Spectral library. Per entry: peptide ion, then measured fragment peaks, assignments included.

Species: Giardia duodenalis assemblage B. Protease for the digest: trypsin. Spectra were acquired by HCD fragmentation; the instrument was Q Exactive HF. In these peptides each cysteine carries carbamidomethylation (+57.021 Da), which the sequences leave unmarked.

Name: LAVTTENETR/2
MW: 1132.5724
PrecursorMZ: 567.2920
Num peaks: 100
84.045 31 Imm-E-H2O
84.081 113
86.097 296 Imm-L/I
87.056 13 Imm-N
88.040 17
99.056 45
101.071 22
101.108 25
102.055 31 Imm-E
104.053 17
110.072 115
112.087 21 Imm-R-NH3
120.081 19
128.107 16
129.066 30
129.102 287
130.065 23
130.087 70
132.081 31
133.043 31
136.076 189
142.122 20
143.118 22
147.113 252
157.133 154 a2
159.077 19
169.134 14
171.113 14
173.092 21
173.129 109
175.119 120 y1
183.113 19
185.128 245 b2
185.165 19
187.087 68
187.144 29
201.123 85
201.142 15
209.103 15
215.139 29
226.119 14
229.118 16
230.078 23
230.129 118
239.175 22
246.126 37
248.161 23
258.123 703
262.151 17
272.072 14
274.121 15
276.167 33 y2
284.197 25 b3
292.129 22
292.164 106
293.151 18
302.334 46
303.178 15
303.214 23
304.129 31
310.176 999
322.152 15
332.106 14
338.183 33
376.160 22
394.680 29
407.690 28
414.240 13
421.184 81
445.192 15
453.225 18
457.222 17
459.740 16
496.257 84
503.295 18
519.252 34 y4
524.275 36
532.254 22
539.261 40
545.273 20
550.260 33
558.268 23
574.332 24
575.332 26
615.353 22
648.295 46 y5
650.291 20
687.421 15
703.370 16
746.260 13
749.339 104 y6
827.475 24
850.387 209 y7
905.461 32
917.471 14
918.466 22
949.457 113 y8
950.445 26
1019.510 18
1020.497 33 y9
Assignment confidence: almost certain, 99%

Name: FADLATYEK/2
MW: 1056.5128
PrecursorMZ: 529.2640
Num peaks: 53
84.045 28 Imm-E-H2O
84.081 34 Imm-K-NH3
85.585 11
86.097 141 Imm-L/I
101.072 13
102.055 12 Imm-E
103.055 11
110.072 40
120.081 999 Imm-F
129.103 55 y1-H2O
130.086 19 y1-NH3
132.390 13
133.043 22
136.076 101 Imm-Y
137.636 11
147.113 84 y1
148.961 10
157.133 14 internal LA-CO
162.519 13
162.717 12
175.119 21
183.148 15
185.129 21 internal LA
189.667 12
191.118 383 a2
201.124 34 internal DL-CO
219.113 161 b2
229.118 34 internal DL
240.135 21
258.144 47 y2-H2O
265.117 22 internal TY
276.156 60 y2
300.155 51 internal ADL
302.320 52
318.146 20
334.140 138 b3
347.190 14
383.191 32
394.159 21 internal TYE
401.201 21 internal DLAT
419.229 19
439.217 89 y3
465.198 12 internal ATYE
540.263 85 y4
546.253 27
593.291 20 y5-H2O
611.306 97 y5
644.314 26
724.381 60 y6
821.409 14 y7-H2O
839.411 183 y7
886.413 16
910.459 87 y8
Assignment confidence: almost certain, 99%

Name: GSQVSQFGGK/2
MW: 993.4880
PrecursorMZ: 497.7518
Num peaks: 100
69.045 43
70.066 208
72.081 273 Imm-V
74.061 90
84.045 242 Imm-Q-NH3
84.081 347 Imm-K-NH3
86.097 361
87.056 41
88.040 41
99.056 93
101.071 989 Imm-Q
102.055 65
104.053 97
105.066 47
110.072 153
112.087 56
115.087 73
117.066 158 a2
120.081 999 Imm-F
126.055 78
127.050 135 b2-H2O
129.066 99
129.102 551 y1-H2O
130.086 117 y1-NH3
136.076 160
141.066 94
144.077 51
145.061 142 b2
145.098 39
147.113 240 y1
155.082 47
159.076 98
159.113 45
165.103 57
173.128 563
175.119 295
181.060 48
183.113 108
187.072 76
187.144 147
198.087 97
199.073 40
200.139 57
201.123 185
203.118 479
204.134 77 y2
215.970 131
215.997 173
216.098 130
217.098 41
219.133 40
221.129 84
229.118 48
234.145 89
235.108 81
237.123 107
251.121 284
255.108 158 b3-H2O
261.156 262 y3
262.119 59 internal FGG
273.118 176 b3
276.133 50
302.342 105
303.178 61
304.162 129
325.113 53
347.228 54
404.208 117
408.224 226 y4
416.716 88 y8-H2O++
431.272 125
462.230 40
480.230 50
488.742 54 prec-H2O++
502.263 206
507.259 90
519.255 53 y5-NH3
536.279 58 y5
544.357 48
546.294 97
573.293 57
619.280 51
623.314 548 y6
643.313 60
660.337 176
676.273 45
677.270 93
678.272 221
717.350 291
722.382 327 y7
723.376 48
728.348 39
729.351 63
750.368 41
752.392 43
767.357 50
779.391 47
793.287 64
807.411 54
833.408 71 y8-NH3
Assignment confidence: almost certain, 99%

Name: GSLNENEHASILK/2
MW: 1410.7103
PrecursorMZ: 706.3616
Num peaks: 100
102.055 48 Imm-E
110.071 129 Imm-H
117.066 73 a2
126.055 62
129.102 622 y1-H2O
130.086 441 y1-NH3
136.076 74
138.055 49
145.061 138 b2
147.113 999 y1
173.129 99 internal SL-CO
175.119 99
181.061 40
198.087 52
200.139 44 internal LN-CO
201.123 102 internal SL
204.086 53
209.103 45 internal HA
212.139 46
216.099 89 internal NE-CO
217.139 241
226.082 60 internal NE-H2O
226.119 53
228.134 264 internal LN
240.134 559 b3-H2O
242.186 114 y2-H2O
244.092 157 internal NE
258.144 100 b3
260.197 649 y2
302.330 84
309.157 43
327.166 79
357.178 67 internal LNE
372.185 66 b4
373.281 104 y3
409.224 42
460.311 318 y4
461.320 45
466.190 41
483.219 53 b5-H2O
484.206 58 b5-NH3
501.228 95 b5
522.306 49
525.761 52
531.350 298 y5
539.221 51
560.279 45
569.279 81 y10-NH3++
577.796 176 y10++
581.229 57
598.252 50 b6-NH3
625.827 47 y11-NH3++
634.319 125
652.299 59
668.277 55
668.408 345 y6
677.852 48 y12++
678.340 55
688.362 58
688.843 48
695.273 70
697.354 88 prec-H2O++
697.852 134 prec-NH3++
755.399 43
763.341 53
779.443 57 y7-H2O
782.309 49
797.453 209 y7
807.371 43
864.348 83 b8-NH3
877.387 95
878.358 44
881.375 86 b8
893.493 42 y8-H2O
894.440 97
895.389 96
911.494 486 y8
935.371 53
952.401 142 b9
963.502 139
990.464 42
991.453 46
1008.462 98
1021.421 104
1022.455 107
1023.498 50
1039.450 148 b10
1040.539 386 y9
1051.482 47
1117.490 66
1121.558 45
1134.519 149 b11-H2O
1135.505 126 b11-NH3
1136.547 46
1137.547 120 y10-NH3
1152.532 192 b11
1154.580 488 y10
1165.535 86
1248.594 42 b12-NH3
1265.606 121 b12
Assignment confidence: almost certain, 99%